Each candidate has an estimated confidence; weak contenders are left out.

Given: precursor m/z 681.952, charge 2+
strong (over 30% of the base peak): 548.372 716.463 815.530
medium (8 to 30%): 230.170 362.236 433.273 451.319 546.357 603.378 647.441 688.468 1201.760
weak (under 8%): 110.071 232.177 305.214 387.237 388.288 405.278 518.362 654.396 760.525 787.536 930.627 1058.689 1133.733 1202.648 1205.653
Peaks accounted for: 548.37 y2 | 815.53 b6 | 716.46 b5 | 433.27 b2 | 603.38 b4 | 546.36 b3 | 647.44 y3 | 688.47 a5 | 451.32 y1 | 362.24 b1 | 305.21 whole tag | 787.54 a6 | 405.28 a2 | 518.36 a3 | 930.63 y6 | 760.53 y4
Top candidate: [+304.2071]-GAIGLVPK[+304.2071] [0.99]
Molecular formula: C51[13C]14H113N11[15N]4O15 | Intensity explained: 90% | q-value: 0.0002 | Protein: Src kinase-associated phosphoprotein 2 (Skap2, Q3UND0) | Position in protein: 342-349 | Residues the ladder does not order: none

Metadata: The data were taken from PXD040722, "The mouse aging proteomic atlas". Species sampled: Mus musculus. Sample details: strain: C57BL/6J; genotype: wild type; mixed in run: ages 6, 15, 24 and 30 months. Protease for the digest: trypsin. Note that the instrument was Orbitrap Fusion Lumos.